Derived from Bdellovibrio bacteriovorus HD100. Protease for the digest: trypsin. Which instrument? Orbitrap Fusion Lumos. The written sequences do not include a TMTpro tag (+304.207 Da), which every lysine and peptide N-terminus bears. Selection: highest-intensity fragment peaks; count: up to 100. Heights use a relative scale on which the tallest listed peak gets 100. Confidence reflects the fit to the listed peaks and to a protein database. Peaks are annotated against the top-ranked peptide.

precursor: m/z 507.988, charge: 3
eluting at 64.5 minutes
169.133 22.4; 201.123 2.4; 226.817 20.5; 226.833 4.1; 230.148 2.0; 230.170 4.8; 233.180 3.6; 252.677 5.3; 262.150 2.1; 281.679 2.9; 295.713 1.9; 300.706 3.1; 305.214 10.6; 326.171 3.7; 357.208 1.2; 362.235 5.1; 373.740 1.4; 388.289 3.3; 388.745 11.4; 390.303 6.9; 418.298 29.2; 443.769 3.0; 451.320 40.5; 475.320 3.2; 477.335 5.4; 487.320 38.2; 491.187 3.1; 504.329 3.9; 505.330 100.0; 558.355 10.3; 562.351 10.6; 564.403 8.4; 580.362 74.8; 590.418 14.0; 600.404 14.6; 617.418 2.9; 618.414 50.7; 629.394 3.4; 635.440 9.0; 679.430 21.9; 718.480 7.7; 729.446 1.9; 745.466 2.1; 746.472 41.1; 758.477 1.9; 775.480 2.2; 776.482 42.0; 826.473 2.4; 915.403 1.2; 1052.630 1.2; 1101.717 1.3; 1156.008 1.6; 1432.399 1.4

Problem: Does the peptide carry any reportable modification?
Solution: No, nothing to report.

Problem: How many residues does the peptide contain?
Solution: Length: 8 residues.

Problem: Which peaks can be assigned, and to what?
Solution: y1 +K (451.320); y2 +E (580.362); y3 +V (679.430); y4 +P (776.482); y4++ (388.745); b1 +L (418.298); b2 +S (505.330); b3 +I (618.414); b4 +Q (746.472); y2-H2O (562.351); y2-H2O++ (281.679); y4-H2O (758.477); y5-H2O++ (443.769); b2-H2O (487.320); b3-H2O (600.404); b4-NH3 (729.446); a1 (390.303); a2 (477.335); a3 (590.418); a4 (718.480); internal SI (201.123); internal PVE (326.171); tag ion (305.214)

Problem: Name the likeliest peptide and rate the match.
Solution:
- LSIQPVEK (99%)

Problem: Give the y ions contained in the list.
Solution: y1, y2, y3 and y4.

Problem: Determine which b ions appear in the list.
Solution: b1, b2, b3 and b4.

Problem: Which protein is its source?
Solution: EVE domain-containing protein (Bd1315, Q6MNE3), residues 133 to 140.

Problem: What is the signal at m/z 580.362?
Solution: That peak, m/z 580.362, is y2: the last 2 residues (EK), charge 1+.